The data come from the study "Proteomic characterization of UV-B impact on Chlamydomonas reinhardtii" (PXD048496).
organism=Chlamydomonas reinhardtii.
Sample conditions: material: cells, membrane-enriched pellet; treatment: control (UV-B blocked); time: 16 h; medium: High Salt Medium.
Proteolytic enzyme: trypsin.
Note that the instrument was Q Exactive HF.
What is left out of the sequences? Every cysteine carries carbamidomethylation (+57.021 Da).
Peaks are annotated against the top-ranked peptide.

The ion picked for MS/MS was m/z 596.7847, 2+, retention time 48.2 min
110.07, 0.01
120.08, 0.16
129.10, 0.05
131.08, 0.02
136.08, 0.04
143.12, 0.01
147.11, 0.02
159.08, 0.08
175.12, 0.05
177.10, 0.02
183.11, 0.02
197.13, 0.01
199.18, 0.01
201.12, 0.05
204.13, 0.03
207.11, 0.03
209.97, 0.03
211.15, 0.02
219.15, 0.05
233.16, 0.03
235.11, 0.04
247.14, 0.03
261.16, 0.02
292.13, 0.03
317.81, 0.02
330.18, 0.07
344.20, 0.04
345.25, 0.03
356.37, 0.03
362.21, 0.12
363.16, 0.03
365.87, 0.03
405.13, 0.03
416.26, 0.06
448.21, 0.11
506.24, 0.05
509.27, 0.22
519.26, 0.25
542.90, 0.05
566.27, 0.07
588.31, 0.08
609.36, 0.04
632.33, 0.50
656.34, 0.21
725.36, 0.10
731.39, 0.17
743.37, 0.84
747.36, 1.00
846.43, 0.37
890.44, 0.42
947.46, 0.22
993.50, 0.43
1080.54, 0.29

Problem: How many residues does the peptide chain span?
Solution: 12 residues long.

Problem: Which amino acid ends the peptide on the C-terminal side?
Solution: Lysine, i.e. K.

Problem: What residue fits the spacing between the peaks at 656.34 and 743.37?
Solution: Between the peaks lies a gap of 87.03, matching serine (S), for which the residue mass is 87.03.

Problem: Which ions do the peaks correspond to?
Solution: 147.11 (y1); 204.13 (y2); 362.21 (y4); 509.27 (y5); 656.34 (y6); 743.37 (y7); 890.44 (y8); 947.46 (y9); 159.08 (b2); 129.10 (y1-H2O); 344.20 (y4-H2O); 725.36 (y7-H2O); 131.08 (a2); 292.13 (SGF internal); 120.08 (immonium F)

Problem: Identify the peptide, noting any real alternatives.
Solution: TGSGFSFFGTGK
P(correct): 99%
Apparently also in the isolation window: LSFVDLAGSER [z=2] - 175.12 (y1); 201.12 (b2); 448.21 (y4); 632.33 (y6); 747.36 (y7); 846.43 (y8); 993.50 (y9); 1080.54 (y10)